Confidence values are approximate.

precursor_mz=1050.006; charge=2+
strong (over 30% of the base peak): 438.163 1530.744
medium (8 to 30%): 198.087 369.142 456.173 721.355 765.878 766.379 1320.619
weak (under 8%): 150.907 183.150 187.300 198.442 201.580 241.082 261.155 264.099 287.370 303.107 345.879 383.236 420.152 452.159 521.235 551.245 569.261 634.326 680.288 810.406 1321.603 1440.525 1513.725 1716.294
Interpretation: (pyro)-QEQSLPIDENQLSLEMNK (prob. 0.99)
PTMs: cyclisation to pyroglutamate on the N-terminus; Backbone bonds with an ion: 9 of 17; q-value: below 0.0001
Fragment matches: 241.08 = b2, 261.16 = y2, 369.14 = b3, 438.16 = b4-18, 456.17 = b4, 521.24 = y4, 551.25 = b5-18, 569.26 = b5, 634.33 = y5, 721.36 = y6, 765.88 = y13^2, 766.38 = y13^2 13C, 1320.62 = y11, 1513.73 = y13-17, 1530.74 = y13

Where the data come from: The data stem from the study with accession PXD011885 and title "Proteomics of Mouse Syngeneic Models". Taxonomy: Mus musculus. Sample details: strain: RENCA; tumor type: renal cancer; extract: membrane-enriched fraction. The protease used was trypsin. The mass spectrometer used was Q Exactive, with HCD as the fragmentation method.